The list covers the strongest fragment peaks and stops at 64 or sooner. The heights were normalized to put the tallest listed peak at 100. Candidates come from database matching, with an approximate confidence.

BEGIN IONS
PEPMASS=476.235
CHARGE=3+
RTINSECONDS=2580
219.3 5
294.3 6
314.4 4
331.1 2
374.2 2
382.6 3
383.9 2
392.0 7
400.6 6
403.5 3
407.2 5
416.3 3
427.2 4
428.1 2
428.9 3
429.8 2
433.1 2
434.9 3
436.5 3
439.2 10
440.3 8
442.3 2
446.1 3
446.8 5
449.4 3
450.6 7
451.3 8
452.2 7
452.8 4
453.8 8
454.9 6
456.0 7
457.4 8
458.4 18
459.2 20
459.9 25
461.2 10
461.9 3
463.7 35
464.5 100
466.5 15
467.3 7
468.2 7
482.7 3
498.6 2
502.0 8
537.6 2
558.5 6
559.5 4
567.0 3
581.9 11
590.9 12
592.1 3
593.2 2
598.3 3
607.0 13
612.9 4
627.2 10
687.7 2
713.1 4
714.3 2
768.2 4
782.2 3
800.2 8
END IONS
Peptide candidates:
* DMNHTNSYGIIR(+6.02) - 99%
PTMs: a heavy SILAC label on R12
Molecular formula: C53[13C]6H93N19O20S
Matched intensity: 28%
Bonds covered: 5 of 11
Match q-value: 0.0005
Protein: Pre-mRNA-processing-splicing factor 8 (Prpf8, Q99PV0)
Protein positions: 1021-1032
Taxon: Mus musculus
Order taken from the database: D1-M2, N3-S7, I11-R12
What each peak is: 294.3 y2; 407.2 y3; 464.5 y4; 590.9 y10^2; 627.2 y5; 800.2 b7

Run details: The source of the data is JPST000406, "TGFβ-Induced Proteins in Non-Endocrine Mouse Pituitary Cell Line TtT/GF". Derived from Mus musculus. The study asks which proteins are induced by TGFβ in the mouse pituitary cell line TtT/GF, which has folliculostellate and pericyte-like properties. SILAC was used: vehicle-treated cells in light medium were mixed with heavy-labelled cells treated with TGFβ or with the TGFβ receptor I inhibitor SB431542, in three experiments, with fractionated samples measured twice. Protease: trypsin. Spectra from LTQ Orbitrap. Expect fragment mass errors of up to 0.5 m/z.